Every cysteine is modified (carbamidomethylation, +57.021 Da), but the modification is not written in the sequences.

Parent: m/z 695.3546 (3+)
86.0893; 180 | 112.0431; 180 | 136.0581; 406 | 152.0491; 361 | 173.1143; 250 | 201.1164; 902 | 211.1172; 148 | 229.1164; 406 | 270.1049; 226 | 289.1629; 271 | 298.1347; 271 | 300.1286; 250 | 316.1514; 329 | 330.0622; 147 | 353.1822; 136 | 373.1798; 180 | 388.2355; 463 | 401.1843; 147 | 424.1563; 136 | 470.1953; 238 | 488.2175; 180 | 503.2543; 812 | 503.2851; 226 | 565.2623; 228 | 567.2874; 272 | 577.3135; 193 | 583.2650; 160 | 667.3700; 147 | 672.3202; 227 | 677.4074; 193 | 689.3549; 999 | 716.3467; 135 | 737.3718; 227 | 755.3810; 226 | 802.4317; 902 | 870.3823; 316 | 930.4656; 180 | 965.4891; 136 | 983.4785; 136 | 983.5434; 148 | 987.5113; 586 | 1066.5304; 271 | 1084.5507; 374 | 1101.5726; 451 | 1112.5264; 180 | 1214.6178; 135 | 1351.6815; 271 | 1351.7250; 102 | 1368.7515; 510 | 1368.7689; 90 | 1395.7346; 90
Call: DISLGDDPGINGQLWDVNR
ID confidence: very strong, 99%
Other candidates: nothing close
Mods: none
Elemental formula: C89H138N26O32
Calculated mass: 2082.9970 Da
Error: +21.5 ppm
Explained intensity: 42%
Cleavages seen: 10 of 18
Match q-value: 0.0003
Protein: Cell division protein FtsP (ftsP, P26648)
Neutral mass: 2083.042 Da
Fragment ions:
229.1164  b2
289.1629  y2
298.1347  b3-H2O
300.1286  internal NGQ
316.1514  b3
388.2355  y3
401.1843  internal WDV
503.2543  y4
567.2874  internal PGINGQ
583.2650  b6-H2O
672.3202  y5-NH3
802.4317  y6
870.3823  b9
930.4656  y7
983.4785  b10
987.5113  y8
1214.6178  y10
1351.6815  y12-NH3

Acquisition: The analysed material came from Escherichia coli. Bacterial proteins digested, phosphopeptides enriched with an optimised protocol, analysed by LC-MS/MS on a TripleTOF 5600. Sample conditions: extract: phosphopeptide enrichment. Digest: trypsin. MS used: TripleTOF 5600.